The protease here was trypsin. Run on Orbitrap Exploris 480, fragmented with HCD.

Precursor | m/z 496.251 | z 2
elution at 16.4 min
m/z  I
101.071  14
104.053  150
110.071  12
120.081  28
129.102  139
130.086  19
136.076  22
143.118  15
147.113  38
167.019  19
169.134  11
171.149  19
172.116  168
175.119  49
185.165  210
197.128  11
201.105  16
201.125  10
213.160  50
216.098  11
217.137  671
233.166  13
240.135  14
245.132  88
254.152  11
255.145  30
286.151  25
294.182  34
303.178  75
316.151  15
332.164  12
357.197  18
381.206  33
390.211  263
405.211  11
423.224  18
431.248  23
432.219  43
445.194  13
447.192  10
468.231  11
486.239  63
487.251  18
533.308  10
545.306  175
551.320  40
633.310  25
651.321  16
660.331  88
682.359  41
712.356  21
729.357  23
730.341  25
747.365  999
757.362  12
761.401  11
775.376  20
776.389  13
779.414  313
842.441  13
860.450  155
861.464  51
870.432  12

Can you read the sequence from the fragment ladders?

The precursor ion (m/z 496.251, charge 2+) has a neutral mass of 990.487 Da.

y series read C-terminus first; origin at water plus a proton (19.018):
y1 175.119: +156.101 = R
y2 303.178: +128.059 = Q
y3 432.219: +129.041 = E
y4 545.306: +113.087 = L/I
y5 660.331: +115.025 = D
y6 747.365: +87.034 = S
y7 860.450: +113.085 = L/I
From the last y ion to the intact peptide (MH+): 131.04 = M

We read the b series from the N-terminus, starting from a proton (1.007):
b2 245.132: +244.125 = tentatively F + P, or L/I + M, order unknown
b3 332.164: +87.032 = S
b4 447.192: +115.028 = D

Peptide: MISDLEQR | calculated mass: 990.480 Da. The steps do not tell L from I, so the letters chosen there are not shown by the ladders.

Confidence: firm
Marked peaks: 101.071 immonium Q | 104.053 immonium M | 175.119 y1 | 201.125 internal-IS | 217.137 a2 | 245.132 b2 | 286.151 y2-NH3 | 303.178 y2 | 316.151 internal-ISD | 332.164 b3 | 432.219 y3 | 445.194 internal-SDLE | 447.192 b4 | 545.306 y4 | 660.331 y5 | 729.357 y6-H2O | 730.341 y6-NH3 | 747.365 y6 | 842.441 y7-H2O | 860.450 y7
Apparently also in the isolation window: IVPMKEFK [z=2] - 147.113 y1 | 213.160 b2 | 294.182 y2 | 423.224 y3 | 551.320 y4 | 682.359 y5 | 779.414 y6